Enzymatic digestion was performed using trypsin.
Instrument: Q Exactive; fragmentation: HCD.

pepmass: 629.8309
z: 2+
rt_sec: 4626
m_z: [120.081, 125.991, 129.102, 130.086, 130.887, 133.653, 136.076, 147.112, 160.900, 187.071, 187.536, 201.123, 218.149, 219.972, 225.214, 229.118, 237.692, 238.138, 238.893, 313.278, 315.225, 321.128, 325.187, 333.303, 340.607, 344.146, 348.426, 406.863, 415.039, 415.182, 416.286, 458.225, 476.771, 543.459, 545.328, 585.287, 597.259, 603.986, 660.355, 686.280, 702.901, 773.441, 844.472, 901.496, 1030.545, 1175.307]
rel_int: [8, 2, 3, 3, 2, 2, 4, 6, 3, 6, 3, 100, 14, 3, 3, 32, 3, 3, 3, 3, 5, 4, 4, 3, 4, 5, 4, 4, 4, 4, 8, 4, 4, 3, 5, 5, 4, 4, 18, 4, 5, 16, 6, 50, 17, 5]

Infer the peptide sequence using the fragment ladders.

The uncharged mass of the precursor at m/z 629.8309 (2+) is 1257.647 Da.

Starting from water plus a proton (19.018), the y series reads from the C-terminus:
y1 147.112: +128.094 = K
y2 218.149: +71.037 = A
y4 416.286: +198.137 = maybe V + V
y5 545.328: +129.042 = E
y6 660.355: +115.027 = D
y7 773.441: +113.086 = L/I
y8 844.472: +71.031 = A
y9 901.496: +57.024 = G
y10 1030.545: +129.049 = E
Step from the final y ion to the whole peptide (MH+): 228.11 = a mass that would fit D + L/I, or E + V, or M + P

The b ions, taken from the N-terminus, build up from a proton (1.007):
b2 229.118: +228.111 = a mass that would fit D + L/I, or E + V, or M + P
b 415.182: +186.064 = a mass that would fit W, or A + D, or E + G

That gives [gap 228.111]EGALDE[gap 198.137]AK; these steps do not settle the rest. L = Leu or Ile.

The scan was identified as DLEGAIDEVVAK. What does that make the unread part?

- DL: calculated 228.111, observed 228.111
- VV: calculated 198.137, observed 198.137
Calculated mass 1257.645 Da; observed 1257.647 Da.

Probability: 99%
Ion assignments: y(1)-H2O = 129.102; y(1)-NH3 = 130.086; y(1) = 147.112; internal EG = 187.071; a(2) = 201.123; y(2) = 218.149; b(2) = 229.118; internal DEV = 344.146; b(4) = 415.182; y(4) = 416.286; y(5) = 545.328; y(6) = 660.355; y(7) = 773.441; y(8) = 844.472; y(9) = 901.496; y(10) = 1030.545